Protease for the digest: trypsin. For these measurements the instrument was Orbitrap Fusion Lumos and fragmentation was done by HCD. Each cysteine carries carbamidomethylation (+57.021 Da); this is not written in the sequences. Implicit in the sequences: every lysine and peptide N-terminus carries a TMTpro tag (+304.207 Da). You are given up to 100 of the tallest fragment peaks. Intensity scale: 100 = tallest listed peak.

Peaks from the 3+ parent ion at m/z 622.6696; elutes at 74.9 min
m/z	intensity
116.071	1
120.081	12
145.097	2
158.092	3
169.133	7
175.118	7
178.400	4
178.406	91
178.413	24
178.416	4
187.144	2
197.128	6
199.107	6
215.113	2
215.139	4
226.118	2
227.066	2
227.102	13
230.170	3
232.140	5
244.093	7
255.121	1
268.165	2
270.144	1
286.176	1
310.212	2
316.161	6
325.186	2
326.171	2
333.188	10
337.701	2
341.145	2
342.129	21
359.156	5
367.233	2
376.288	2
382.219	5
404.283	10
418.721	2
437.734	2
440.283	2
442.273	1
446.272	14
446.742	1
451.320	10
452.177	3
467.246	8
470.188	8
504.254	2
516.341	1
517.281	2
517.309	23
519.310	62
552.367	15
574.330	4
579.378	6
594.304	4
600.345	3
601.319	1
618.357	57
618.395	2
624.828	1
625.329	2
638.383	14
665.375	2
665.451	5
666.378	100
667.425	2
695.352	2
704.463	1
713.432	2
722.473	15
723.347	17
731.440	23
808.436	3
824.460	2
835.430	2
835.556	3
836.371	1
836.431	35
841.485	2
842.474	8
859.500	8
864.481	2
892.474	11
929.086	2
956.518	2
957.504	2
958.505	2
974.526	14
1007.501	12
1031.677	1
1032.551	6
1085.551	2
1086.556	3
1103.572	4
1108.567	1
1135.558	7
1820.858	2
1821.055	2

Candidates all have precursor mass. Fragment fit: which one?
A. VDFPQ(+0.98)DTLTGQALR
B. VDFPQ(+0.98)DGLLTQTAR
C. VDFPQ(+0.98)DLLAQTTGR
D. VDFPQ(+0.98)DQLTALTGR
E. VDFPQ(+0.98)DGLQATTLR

D
Matched ions (b and y): 10 for A, 9 for B, 11 for C, 16 for D and 9 for E.

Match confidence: confident, 99%
Fragment annotation: 175.118 (y(1)); 232.140 (y(2)); 333.188 (y(3)); 446.272 (y(4)); 517.309 (y(5)); 618.357 (y(6)); 731.440 (y(7)); 859.500 (y(8)); 974.526 (y(9)); 1103.572 (y(10)); 404.283 (b(1)); 519.310 (b(2)); 666.378 (b(3)); 892.474 (b(5)); 1007.501 (b(6)); 1135.558 (b(7)); 158.092 (y(1)-17); 215.113 (y(2)-17); 316.161 (y(3)-17); 600.345 (y(6)-18); 713.432 (y(7)-18); 841.485 (y(8)-18); 842.474 (y(8)-17); 956.518 (y(9)-18); 957.504 (y(9)-17); 1085.551 (y(10)-18); 723.347 (y(13)-17(2+)); 376.288 (a(1)); 638.383 (a(3)); 864.481 (a(5)); 187.144 (internal LT-28); 197.128 (internal LT-18); 199.107 (internal PQ(+0.98)-28); 215.139 (internal LT); 227.102 (internal PQ(+0.98)); 244.093 (internal DQ); 268.165 (internal LTA-18); 286.176 (internal LTA); 342.129 (internal PQ(+0.98)D); 470.188 (internal PQ(+0.98)DQ); 120.081 (immonium F); 958.505 (y(9)-17 iso1)